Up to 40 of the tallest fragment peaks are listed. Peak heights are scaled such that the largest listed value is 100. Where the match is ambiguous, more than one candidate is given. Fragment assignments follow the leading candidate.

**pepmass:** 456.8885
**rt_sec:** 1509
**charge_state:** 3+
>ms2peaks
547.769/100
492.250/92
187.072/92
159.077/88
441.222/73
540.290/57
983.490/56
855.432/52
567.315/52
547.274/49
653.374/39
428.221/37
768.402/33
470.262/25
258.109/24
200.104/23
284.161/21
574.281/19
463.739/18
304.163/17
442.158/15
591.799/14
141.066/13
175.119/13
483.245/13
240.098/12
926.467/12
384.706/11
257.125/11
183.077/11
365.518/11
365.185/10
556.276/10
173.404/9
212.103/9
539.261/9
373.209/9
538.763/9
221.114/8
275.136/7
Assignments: y1 +R at 175.12, y2 +E at 304.16, y3 +H at 441.22, y3 2+ at 221.11, y4 +V at 540.29, y5 +L at 653.37, y6 +D at 768.40, y6 2+ at 384.71, y7 +S at 855.43, y7 2+ at 428.22, y8 +A at 926.47, y8 2+ at 463.74, y9 +G at 983.49, y9 2+ at 492.25, y10 2+ +Q at 556.28, y11 2+ +A at 591.80, b2 +DA at 187.07, b3 +A at 258.11, y9-H2O 2+ at 483.25, y10-H2O 2+ at 547.27, y10-NH3 2+ at 547.77, b3-H2O at 240.10, a2 at 159.08, internal-AQ at 200.10, internal-AQG at 257.13
ID: DAAQGASDLVHER
Confidence in the match: 99%
Chemical formula: C55H89N19O22 | Monoisotopic mass: 1367.6430 Da | Error: +0.5 ppm | Intensity explained: 81% | Bonds covered: 11 of 12 | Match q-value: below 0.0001 | Protein's organism: Ferrimicrobium acidiphilum | Neutral mass: 1367.644 Da

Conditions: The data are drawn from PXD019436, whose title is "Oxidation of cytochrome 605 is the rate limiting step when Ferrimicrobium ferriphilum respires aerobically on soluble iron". Species: Ferrimicrobium acidiphilum DSM 19497. The sample: strain: DSM 19497; material: cells. The digesting enzyme was trypsin. Mass spectrometer Orbitrap Fusion, fragmentation HCD.